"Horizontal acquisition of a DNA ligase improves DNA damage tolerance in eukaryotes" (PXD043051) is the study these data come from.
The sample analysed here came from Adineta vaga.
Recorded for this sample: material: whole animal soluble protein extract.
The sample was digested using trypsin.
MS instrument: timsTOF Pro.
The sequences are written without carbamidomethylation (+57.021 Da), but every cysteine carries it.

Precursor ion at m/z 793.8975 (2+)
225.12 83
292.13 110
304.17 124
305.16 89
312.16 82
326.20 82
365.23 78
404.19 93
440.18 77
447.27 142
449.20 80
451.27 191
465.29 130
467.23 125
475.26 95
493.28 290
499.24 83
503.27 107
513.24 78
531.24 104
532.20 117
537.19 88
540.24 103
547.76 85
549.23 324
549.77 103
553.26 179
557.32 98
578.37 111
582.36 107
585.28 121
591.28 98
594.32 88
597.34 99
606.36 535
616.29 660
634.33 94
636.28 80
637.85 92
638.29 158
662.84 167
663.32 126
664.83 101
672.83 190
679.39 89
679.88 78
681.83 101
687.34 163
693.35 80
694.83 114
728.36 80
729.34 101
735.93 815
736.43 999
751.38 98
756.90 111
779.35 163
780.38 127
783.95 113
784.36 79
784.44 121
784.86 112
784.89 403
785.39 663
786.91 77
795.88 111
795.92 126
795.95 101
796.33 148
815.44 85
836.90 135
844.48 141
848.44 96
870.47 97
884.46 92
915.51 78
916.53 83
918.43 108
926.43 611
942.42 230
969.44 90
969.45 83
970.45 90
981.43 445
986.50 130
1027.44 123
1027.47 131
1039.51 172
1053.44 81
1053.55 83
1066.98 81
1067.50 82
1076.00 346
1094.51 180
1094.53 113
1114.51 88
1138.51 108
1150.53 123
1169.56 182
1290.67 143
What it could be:
1. ELIHIWSTSTDER (confidence 0.90)
Mods: none
Molecular formula: C69H107N19O24
Monoisotopic mass: 1585.7736 Da
Share of listed intensity explained: 24%
Order taken from the database: E1-L2, W6-D11, E12-R13
Peaks accounted for:
| m/z | ion |
|---|---|
| 225.12 | b2-H2O |
| 304.17 | y2 |
| 475.26 | b4-H2O |
| 493.28 | b4 |
| 547.76 | y9 2+ |
| 606.36 | b5 |
| 616.29 | y10 2+ |
| 672.83 | y11 2+ |
| 784.89 | precursor-H2O 2+ |
| 785.39 | precursor-NH3 2+ |
| 981.43 | y8 |
| 1094.51 | y9 |